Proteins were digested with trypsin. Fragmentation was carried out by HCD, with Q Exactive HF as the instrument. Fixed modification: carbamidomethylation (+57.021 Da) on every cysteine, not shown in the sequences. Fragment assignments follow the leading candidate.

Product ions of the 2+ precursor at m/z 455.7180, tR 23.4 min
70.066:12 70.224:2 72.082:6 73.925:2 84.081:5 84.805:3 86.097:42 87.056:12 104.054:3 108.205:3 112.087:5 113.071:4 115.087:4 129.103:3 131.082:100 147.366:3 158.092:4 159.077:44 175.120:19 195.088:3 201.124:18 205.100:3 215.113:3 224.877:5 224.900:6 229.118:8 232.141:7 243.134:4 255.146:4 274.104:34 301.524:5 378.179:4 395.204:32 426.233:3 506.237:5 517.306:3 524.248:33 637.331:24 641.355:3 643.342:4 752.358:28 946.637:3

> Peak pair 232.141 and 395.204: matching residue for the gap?
The observed gap, 163.063, agrees with the residue mass of tyrosine (Y), 163.063.

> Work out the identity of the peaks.
175.120 y1 +R; 232.141 y2 +G; 395.204 y3 +Y; 524.248 y4 +E; 637.331 y5 +L; 752.358 y6 +D; 159.077 b2 +SA; 274.104 b3 +D; 158.092 y1-NH3; 215.113 y2-NH3; 378.179 y3-NH3; 506.237 y4-H2O; 131.082 a2; 201.124 internal-DL-CO; 229.118 internal-DL; 243.134 internal-LE; 86.097 imm(L/I); 112.087 imm(R-NH3)

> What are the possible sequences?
{"SADLEYGR": "confident, 99%"}

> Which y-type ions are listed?
y1, y2, y3, y4, y5 and y6.

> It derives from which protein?
Sporulation protein (OGH68_17960, A0ABY6IB21), residues 160 to 167 (shared; other genes: 1).